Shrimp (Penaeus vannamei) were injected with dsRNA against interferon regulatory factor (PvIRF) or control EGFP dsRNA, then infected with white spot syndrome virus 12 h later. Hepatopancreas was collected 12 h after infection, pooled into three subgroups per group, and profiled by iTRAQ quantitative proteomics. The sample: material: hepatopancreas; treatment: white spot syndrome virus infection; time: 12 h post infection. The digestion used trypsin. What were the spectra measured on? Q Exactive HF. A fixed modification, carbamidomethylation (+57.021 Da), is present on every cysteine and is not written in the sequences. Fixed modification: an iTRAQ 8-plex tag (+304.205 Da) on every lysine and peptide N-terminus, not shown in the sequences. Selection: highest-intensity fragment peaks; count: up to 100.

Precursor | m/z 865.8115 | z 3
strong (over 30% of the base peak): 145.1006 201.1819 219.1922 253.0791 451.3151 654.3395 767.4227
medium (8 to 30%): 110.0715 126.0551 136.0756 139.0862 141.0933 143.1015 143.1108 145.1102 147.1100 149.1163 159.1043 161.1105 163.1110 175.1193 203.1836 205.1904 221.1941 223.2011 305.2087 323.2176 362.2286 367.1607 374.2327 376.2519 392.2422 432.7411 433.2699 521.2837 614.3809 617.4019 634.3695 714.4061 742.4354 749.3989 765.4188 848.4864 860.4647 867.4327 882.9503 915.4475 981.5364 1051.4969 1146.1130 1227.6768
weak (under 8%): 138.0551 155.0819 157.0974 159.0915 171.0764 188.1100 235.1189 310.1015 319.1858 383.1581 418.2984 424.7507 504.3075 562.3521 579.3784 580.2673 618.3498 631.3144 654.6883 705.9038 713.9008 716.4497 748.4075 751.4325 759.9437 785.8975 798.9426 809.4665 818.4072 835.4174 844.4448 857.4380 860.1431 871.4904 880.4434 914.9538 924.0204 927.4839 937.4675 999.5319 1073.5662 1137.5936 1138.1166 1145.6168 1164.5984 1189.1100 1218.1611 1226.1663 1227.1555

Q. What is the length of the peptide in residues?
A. Peptide length = 14 residues.

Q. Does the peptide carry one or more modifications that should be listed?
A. None to report.

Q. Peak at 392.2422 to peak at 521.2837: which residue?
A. The observed gap, 129.0415, agrees with the residue mass of glutamate (E), 129.0426.

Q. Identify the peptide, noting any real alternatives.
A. SEIDMGNIKQEYQK
Confidence in the match: 99%
Other possibilities: -

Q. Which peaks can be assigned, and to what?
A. y(1) (451.3151); b(4) (749.3989); b(2) (521.2837); b(1) (392.2422); b(7) (1051.4969); imm. Y (136.0756); b(3) (634.3695); y(3) (742.4354); y(11)(2+) (981.5364); y(4) (871.4904); b(8) (1164.5984); y(5) (999.5319); b(9)(2+) (798.9426); y(2) (579.3784); y(2)-NH3 (562.3521); y(10)(2+) (924.0204); precursor-NH3(3+) (860.1431); b(5) (880.4434); y(11)(3+) (654.6883); b(11)(2+) (927.4839); b(6) (937.4675)